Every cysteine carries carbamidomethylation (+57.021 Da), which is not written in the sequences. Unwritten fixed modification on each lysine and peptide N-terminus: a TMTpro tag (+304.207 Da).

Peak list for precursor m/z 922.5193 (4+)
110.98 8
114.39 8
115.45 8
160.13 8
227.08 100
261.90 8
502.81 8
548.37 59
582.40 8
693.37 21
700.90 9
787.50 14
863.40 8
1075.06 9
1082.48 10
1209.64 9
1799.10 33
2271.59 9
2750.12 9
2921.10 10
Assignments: [(548.37, "y2"), (693.37, "b4"), (787.50, "y5"), (1799.10, "y12")]
Peptide call: ATESPGSALGVQDTQAAPKPGLSQPAAPK (prob. 0.60)

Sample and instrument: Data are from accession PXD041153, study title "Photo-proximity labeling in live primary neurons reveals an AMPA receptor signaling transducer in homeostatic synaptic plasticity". The sample under study is from Rattus norvegicus. Experimental condition: material: primary neurons. The proteins were cleaved with trypsin. Acquisition was done on Orbitrap Exploris 480. Peaks come from MaxQuant's processed lists, in which most multiply charged fragments are given as 1+.